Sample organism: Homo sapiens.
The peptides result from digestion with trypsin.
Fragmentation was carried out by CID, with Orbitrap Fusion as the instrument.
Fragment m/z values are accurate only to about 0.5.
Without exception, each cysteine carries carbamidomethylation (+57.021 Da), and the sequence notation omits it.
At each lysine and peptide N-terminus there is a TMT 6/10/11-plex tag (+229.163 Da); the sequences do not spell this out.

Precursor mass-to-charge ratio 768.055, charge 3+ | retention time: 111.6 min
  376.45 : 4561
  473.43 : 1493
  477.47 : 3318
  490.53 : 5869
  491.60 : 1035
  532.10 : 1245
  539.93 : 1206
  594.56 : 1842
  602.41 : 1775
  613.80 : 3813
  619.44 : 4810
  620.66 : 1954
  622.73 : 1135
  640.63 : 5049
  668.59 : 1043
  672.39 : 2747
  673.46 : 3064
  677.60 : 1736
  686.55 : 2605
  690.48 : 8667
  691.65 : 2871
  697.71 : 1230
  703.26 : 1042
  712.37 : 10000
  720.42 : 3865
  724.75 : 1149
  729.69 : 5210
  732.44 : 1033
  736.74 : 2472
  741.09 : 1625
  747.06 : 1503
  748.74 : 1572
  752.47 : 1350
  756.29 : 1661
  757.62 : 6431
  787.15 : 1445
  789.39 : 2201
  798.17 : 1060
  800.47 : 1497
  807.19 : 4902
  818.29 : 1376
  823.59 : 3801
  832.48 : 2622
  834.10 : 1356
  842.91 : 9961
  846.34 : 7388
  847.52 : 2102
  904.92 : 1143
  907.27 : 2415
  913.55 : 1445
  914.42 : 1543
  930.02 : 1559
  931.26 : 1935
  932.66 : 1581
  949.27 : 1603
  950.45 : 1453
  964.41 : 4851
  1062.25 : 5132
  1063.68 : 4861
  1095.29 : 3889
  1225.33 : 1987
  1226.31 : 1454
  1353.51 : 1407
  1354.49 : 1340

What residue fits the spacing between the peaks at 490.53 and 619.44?
They sit 128.91 apart, and that matches glutamate (E) (residue mass 129.04).

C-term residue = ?
Lysine, written K.

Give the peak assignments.
376.45  y1 +K
490.53  y2 +N
619.44  y3 +E
690.48  y4 +A
789.39  y5 +V
686.55  y9++
672.39  b4
532.10  b8++
757.62  b11++ +YQC
807.19  b12++ +V
907.27  b14++ +AE
964.41  b15++ +N
473.43  y2-NH3
602.41  y3-NH3
913.55  b7-H2O
668.59  b10-H2O++
798.17  b12-H2O++
677.60  b10++ or y9-H2O++
491.60  y2 isotope
691.65  y4 isotope

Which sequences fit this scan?
LSLEDSGMYQCVAENK
Estimated confidence: confident
Close rivals: none